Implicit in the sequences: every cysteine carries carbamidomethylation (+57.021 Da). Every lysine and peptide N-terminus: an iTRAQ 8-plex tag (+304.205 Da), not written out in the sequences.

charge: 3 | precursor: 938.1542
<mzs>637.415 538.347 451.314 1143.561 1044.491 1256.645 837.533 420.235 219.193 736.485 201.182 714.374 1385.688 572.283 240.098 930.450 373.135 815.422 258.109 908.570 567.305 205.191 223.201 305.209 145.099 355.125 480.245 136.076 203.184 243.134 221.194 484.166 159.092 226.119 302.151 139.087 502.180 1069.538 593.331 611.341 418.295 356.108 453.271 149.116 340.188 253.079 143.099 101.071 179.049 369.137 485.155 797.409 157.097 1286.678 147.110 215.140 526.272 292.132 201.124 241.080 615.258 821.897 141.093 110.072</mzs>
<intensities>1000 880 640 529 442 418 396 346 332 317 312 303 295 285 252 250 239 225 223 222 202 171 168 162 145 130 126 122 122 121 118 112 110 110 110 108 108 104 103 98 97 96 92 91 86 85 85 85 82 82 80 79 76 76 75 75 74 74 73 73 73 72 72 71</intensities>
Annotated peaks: Imm-Q at 101.071 | int TV at 201.124 | int LE-CO at 215.140 | int EQ-H2O at 240.098 | int LE at 243.134 | int EQ at 258.109 | int QED-H2O at 355.125 | int QED at 373.135 | b1 at 420.235 | y1 at 451.314 | int EQED at 502.180 | y2 at 538.347 | b2 at 567.305 | y3 at 637.415 | b3 at 714.374 | y4 at 736.485 | b4-H2O at 797.409 | b4 at 815.422 | y5 at 837.533 | y6 at 908.570 | b5 at 930.450 | b6 at 1044.491 | b7 at 1143.561 | b8 at 1256.645 | b9 at 1385.688
Top candidate: DFFTN[+0.9840]NVLEQEDFATVVSK - 95%
Modifications: deamidation on N5
Chemical formula: C113[13C]14H194N28[15N]2O41
Calculated mass: 2811.4428 Da
Share of listed intensity explained: 63%
Bond coverage: 15 of 18
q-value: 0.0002
Taxon: Penaeus vannamei
Order taken from the database: Q10-F13

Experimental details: Organism: Penaeus vannamei. Digestion enzyme: trypsin. Data were collected on Q Exactive HF.